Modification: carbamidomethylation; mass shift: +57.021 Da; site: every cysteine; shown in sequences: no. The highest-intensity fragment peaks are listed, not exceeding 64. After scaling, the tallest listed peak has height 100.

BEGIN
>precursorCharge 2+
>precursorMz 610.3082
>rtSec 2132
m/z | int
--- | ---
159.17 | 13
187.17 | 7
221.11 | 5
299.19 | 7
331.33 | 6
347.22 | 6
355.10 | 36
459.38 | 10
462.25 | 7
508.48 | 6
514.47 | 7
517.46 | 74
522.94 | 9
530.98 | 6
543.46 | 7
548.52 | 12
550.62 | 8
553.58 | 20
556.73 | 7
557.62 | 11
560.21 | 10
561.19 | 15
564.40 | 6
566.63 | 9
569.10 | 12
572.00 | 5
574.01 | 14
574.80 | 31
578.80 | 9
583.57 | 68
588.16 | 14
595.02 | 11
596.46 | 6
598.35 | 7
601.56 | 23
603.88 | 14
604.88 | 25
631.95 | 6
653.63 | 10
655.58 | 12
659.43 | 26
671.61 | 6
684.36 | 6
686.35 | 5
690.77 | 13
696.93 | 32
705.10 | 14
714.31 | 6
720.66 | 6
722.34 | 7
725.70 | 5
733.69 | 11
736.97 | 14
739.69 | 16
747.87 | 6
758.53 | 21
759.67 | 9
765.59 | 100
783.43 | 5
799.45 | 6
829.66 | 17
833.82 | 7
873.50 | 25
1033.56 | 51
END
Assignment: SVCDVAEKGVR (secure)
Molecular formula: C49H86N16O18S | Share of listed intensity explained: 30% | Cleavages seen: 6 of 10 | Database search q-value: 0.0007 | From protein: Perilipin (LOC110079248, A0ABM5EM46) | Position in protein: 65-75 | Species: Pogona vitticeps | Measured neutral mass: 1218.602 Da | Residues whose order the peaks leave open: S1-V2, A6-E7, G9-R11
Peak labels: 517.46 -> y9++ | 1033.56 -> y9 | 659.43 -> y6 | 873.50 -> y8 | 601.56 -> p-H2O++ | 758.53 -> y7 | 561.19 -> b5 | 159.17 -> a2 | 459.38 -> y4 | 759.67 -> y7 isotope | 462.25 -> b4 | 187.17 -> b2 | 347.22 -> b3 | 331.33 -> y3

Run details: This one is from Pogona vitticeps. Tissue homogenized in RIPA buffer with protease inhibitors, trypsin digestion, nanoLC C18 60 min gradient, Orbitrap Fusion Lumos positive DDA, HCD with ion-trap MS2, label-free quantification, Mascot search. Protease for the digest: trypsin. Acquisition was done on Orbitrap Fusion Lumos. Fragment m/z values are accurate only to about 0.5.